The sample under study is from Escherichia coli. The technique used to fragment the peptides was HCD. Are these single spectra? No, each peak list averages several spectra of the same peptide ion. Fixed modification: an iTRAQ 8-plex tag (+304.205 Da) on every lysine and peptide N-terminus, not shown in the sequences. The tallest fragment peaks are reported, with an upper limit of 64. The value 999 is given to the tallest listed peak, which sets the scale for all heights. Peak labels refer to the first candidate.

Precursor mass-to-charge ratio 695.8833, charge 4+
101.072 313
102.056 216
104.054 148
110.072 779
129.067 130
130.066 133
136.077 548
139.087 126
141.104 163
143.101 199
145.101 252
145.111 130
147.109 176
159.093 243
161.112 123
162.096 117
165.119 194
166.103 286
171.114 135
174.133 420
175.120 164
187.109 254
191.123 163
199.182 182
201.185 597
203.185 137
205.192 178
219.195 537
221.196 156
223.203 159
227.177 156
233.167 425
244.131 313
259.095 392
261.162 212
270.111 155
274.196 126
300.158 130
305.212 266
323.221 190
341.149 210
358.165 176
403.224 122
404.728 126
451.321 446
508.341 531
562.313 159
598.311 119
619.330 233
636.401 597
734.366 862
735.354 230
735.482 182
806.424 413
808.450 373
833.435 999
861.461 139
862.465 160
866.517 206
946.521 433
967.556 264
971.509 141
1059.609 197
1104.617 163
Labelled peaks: 451.321 = y1 +K, 508.341 = y2 +G, 636.401 = y4 +GA, 735.482 = y5 +V, 866.517 = y6 +M, 967.556 = y7 +T, 1104.617 = y8 +H, 861.461 = y13++, 562.313 = b2 +QE, 619.330 = b3 +G, 734.366 = b4 +N[Deamidated], 833.435 = b5 +V, 946.521 = b6 +I, 1059.609 = b7 +L, 358.165 = int IDE, 101.072 = Imm-Q, 102.056 = Imm-E, 104.054 = Imm-M, 110.072 = Imm-H, 305.212 = tag ion
Potential peptides:
#1 QEGN[Deamidated]VILFIDELHTMVGAGK (confidence 99%)
Calculated mass: 2779.5040 Da
Source protein: Chaperone protein ClpB (clpB, P63284)
Protein positions: 269-288